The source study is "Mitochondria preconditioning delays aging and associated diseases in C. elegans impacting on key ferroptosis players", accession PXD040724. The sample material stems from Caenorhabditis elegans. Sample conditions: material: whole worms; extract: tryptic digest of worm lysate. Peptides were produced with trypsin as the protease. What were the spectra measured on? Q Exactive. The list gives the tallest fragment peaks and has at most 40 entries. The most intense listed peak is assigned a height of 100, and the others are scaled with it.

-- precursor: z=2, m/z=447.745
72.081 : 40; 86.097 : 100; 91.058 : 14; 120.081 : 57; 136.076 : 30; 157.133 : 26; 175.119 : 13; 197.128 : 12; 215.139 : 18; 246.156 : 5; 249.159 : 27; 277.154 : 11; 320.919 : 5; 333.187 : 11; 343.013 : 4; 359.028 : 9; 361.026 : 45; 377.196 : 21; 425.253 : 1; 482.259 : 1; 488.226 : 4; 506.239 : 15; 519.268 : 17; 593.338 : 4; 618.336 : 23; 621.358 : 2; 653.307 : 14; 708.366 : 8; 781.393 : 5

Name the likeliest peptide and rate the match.
LYVWGTR (prob. 0.99)

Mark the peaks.
immonium V (72.081); immonium L/I (86.097); immonium Y (136.076); y1 (175.119); a2 (249.159); b2 (277.154); y3 (333.187); internal YVWG (506.239); y4 (519.268); y5 (618.336); y6 (781.393)

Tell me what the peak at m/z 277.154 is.
The signal at m/z 277.154 is annotated b2: the first 2 residues (LY), charge 1+.